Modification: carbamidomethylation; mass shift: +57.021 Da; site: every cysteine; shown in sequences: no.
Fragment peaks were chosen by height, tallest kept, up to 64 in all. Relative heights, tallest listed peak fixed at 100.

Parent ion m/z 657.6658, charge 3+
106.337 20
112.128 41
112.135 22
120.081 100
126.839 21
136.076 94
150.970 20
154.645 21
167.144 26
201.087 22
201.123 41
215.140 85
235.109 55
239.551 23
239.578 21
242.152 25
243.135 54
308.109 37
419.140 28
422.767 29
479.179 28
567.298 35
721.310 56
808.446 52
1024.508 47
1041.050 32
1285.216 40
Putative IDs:
* IEYAEDLITDIQCFIK (90%)
Mods: only the fixed ones
Formula: C89H139N19O29S
Calculated mass: 1969.9707 Da
Mass error: +2.5 ppm
Matched intensity: 64%
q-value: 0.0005
From protein: Ribosomal subunit interface protein (TPE_1978, S5ZPA6)
Position in protein: 40-55
Order not fixed by the main ion series: I1-E2, Y3-D6, T9-D10, I11-Q12, C13-K16
Peak labels: 567.298: y4+, 808.446: y6+ +IQ, 1024.508: y8+ +TD, 243.135: b2+ +IE, 721.310: b6+, 215.140: a2+, 201.087: internal AE, 235.109: internal YA, 242.152: internal IQ, 308.109: internal CF, 479.179: internal YAED, 120.081: F immonium, 136.076: Y immonium

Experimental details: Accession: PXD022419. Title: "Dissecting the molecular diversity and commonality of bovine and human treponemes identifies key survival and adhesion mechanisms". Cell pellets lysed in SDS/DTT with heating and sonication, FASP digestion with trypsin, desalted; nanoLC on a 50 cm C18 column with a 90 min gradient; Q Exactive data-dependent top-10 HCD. The sample: organism: Treponema pedis; material: cell pellet. Enzyme: trypsin. Acquisition was done on Q Exactive.